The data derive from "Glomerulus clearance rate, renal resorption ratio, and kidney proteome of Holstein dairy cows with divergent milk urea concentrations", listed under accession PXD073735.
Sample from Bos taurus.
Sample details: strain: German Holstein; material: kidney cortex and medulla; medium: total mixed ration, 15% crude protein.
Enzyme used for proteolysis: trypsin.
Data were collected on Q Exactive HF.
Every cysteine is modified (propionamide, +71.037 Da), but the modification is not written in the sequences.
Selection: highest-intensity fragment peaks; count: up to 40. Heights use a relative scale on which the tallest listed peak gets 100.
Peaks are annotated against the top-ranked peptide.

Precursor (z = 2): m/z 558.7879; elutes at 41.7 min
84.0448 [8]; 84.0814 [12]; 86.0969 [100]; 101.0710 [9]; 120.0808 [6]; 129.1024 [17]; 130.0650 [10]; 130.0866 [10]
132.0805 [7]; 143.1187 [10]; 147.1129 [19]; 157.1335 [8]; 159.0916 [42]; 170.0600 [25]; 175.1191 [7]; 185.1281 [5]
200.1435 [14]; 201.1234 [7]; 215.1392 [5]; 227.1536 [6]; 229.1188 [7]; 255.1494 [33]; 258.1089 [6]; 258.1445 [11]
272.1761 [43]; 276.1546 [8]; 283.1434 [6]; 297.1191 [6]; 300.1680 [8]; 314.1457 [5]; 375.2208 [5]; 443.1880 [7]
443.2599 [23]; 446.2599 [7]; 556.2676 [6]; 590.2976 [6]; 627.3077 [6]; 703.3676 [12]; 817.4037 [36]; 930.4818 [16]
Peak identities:
* 147.11 = y1 +K
* 276.15 = y2 +E
* 375.22 = y3 +V
* 446.26 = y4 +A
* 703.37 = y6 +E(+14.02)N
* 817.40 = y7 +N
* 930.48 = y8 +L
* 300.17 = b2 +WL
* 129.10 = y1-H2O
* 130.09 = y1-NH3
* 258.14 = y2-H2O
* 272.18 = a2
* 201.12 = int VE-CO
* 229.12 = int VE
* 258.11 = int NE(+14.02)
* 443.19 = int NE(+14.02)NA
* 84.04 = Imm-E-H2O
* 84.08 = Imm-K-NH3
* 86.10 = Imm-L/I
* 159.09 = Imm-W
Best match: WLNE(+14.02)NAVEK (0.85); else anything else (0.15)
Modified residues: methylation on E4
Molecular formula: C50H77N13O16
Calculated monoisotopic mass: 1115.5611 Da
Precursor error: +0.1 ppm
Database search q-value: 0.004
From protein: Adenosylhomocysteinase (AHCY, Q3MHL4)
Residues: 310-318
Taxon: Bos taurus
Order not fixed by the main ion series: E4-N5